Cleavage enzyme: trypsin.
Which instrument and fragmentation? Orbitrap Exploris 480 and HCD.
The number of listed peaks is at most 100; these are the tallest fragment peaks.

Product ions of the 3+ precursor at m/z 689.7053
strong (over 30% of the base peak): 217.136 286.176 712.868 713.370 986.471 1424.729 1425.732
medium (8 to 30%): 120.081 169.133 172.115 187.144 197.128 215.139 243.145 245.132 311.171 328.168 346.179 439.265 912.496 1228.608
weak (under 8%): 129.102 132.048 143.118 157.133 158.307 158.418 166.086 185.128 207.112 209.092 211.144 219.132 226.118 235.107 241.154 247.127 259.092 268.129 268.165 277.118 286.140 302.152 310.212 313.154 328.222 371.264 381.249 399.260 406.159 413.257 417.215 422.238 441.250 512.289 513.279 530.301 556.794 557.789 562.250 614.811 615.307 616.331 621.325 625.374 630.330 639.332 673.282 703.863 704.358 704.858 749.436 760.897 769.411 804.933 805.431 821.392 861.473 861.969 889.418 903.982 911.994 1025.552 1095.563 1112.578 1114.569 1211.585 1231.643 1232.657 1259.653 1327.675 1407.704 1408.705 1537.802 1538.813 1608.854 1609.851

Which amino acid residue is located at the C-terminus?
F = phenylalanine.

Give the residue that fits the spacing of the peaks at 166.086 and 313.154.
Between the peaks lies a gap of 147.068, matching phenylalanine (F), for which the residue mass is 147.068.

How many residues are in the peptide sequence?
Residue count: 18.

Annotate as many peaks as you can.
120.08 (immonium F), 157.13 (int LA-CO), 166.09 (y1), 169.13 (int PV-CO), 185.13 (int LA), 187.14 (int IT-CO), 197.13 (int PV), 207.11 (int SF-CO), 211.14 (int IP), 215.14 (int IT), 217.14 (a2), 235.11 (int SF), 243.15 (int NK), 245.13 (b2), 268.17 (int TLA-H2O), 277.12 (int FE), 286.18 (int TLA), 310.21 (int IPV), 311.17 (int PVN), 313.15 (y2), 328.17 (b3-H2O), 328.22 (int ITL), 346.18 (b3), 381.25 (int AIPV), 399.26 (int ITLA), 439.27 (int PVNK), 441.25 (b4-H2O), 512.29 (b5-H2O), 530.30 (b5), 557.79 (y9²⁺), 614.81 (y10²⁺), 615.31 (y10²⁺ M+1), 625.37 (b6-H2O), 703.86 (y12-H2O²⁺), 704.36 (y12-NH3²⁺), 704.86 (y12-NH3²⁺ M+1), 712.87 (y12²⁺), 713.37 (y12²⁺ M+1), 760.90 (y13-NH3²⁺), 769.41 (y13²⁺), 804.93 (y14²⁺), 805.43 (y14²⁺ M+1), 861.47 (y15²⁺), 889.42 (y7), 911.99 (y16²⁺), 912.50 (y16²⁺ M+1), 986.47 (y8), 1114.57 (y9), 1211.59 (y10-NH3), 1228.61 (y10), 1327.68 (y11), 1407.70 (y12-NH3), 1408.71 (y12-NH3 M+1), 1424.73 (y12), 1425.73 (y12 M+1), 1537.80 (y13), 1538.81 (y13 M+1), 1608.85 (y14), 1609.85 (y14 M+1)

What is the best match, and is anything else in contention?
MITLAIPVNKPGRFESFF
Estimated probability: 99%

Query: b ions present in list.
b2, b3 and b5.